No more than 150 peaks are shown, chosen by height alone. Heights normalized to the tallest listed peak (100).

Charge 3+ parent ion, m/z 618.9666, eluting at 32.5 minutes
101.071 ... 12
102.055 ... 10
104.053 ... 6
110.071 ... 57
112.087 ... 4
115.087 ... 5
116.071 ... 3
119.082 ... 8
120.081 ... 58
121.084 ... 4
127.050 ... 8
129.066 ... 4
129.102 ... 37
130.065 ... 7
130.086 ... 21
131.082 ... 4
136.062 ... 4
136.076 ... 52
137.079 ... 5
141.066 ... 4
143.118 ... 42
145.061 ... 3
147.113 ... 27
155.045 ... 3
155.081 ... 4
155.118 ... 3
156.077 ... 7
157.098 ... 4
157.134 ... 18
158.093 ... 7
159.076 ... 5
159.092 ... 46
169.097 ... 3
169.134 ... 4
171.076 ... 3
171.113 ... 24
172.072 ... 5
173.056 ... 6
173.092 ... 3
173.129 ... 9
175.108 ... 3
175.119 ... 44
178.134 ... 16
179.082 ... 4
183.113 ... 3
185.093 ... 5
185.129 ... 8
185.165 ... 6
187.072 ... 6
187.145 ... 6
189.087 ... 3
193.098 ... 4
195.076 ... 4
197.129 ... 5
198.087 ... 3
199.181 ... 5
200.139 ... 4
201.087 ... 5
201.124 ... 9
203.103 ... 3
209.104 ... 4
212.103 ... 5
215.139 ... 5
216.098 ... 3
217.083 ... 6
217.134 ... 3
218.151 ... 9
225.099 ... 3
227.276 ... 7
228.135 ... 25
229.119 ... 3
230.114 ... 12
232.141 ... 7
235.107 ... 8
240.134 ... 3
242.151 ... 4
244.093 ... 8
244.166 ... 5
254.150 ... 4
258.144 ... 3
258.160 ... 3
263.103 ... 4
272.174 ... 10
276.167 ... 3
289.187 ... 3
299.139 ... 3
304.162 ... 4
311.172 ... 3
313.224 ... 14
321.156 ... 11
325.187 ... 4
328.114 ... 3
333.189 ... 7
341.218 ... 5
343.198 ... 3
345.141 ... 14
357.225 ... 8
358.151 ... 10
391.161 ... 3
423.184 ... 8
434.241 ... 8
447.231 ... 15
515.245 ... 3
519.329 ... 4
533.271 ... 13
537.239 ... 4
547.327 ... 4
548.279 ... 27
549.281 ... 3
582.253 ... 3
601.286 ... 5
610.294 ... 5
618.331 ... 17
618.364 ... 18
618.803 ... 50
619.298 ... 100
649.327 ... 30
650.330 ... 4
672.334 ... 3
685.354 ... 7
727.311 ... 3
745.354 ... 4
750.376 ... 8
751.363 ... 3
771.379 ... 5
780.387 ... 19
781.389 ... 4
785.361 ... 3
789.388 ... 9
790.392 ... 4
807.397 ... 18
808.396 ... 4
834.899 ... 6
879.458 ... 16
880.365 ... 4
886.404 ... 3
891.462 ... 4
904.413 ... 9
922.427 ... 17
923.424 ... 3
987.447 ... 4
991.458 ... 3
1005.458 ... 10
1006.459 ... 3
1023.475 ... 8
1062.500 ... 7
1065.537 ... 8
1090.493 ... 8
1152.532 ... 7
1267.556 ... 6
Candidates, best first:
- VAGITQDFTDGTTTNTGR | 99%
Molecular formula: C76H123N23O31
Error: +1.3 ppm
Bonds covered: 14 of 17
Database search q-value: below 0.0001
Measured neutral mass: 1853.878 Da
Fragment assignments: 120.081 (imm F); 175.119 (y_1); 143.118 (a_2); 649.327 (y_6); 548.279 (y_5); 228.135 (b_3); 171.113 (b_2); 807.397 (y_8); 922.427 (y_9); 447.231 (y_4); 313.224 (a_4); 345.141 (int(TQD)); 101.071 (imm Q); 1005.458 (y_10-H2O); 789.388 (y_8-H2O); 904.413 (y_9-H2O); 750.376 (y_7); 1023.475 (y_10); 232.141 (y_2); 685.354 (b_7); 333.189 (y_3); 158.093 (y_1-NH3); 1152.532 (y_11-H2O); 1267.556 (y_12-H2O); 341.218 (b_4); 112.087 (imm R-NH3); 121.084 (imm F isotope); 200.139 (a_3); 242.151 (int(AGI)); 650.330 (y_6 isotope); 790.392 (y_8-H2O isotope); 325.187 (int(ITQ-H2O)); 808.396 (y_8 isotope); 343.198 (int(ITQ)); 923.424 (y_9 isotope); 549.281 (y_5 isotope); 391.161 (int(QDF)); 1006.459 (y_10-H2O isotope)

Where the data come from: The sample was digested using trypsin. Fragmentation = HCD.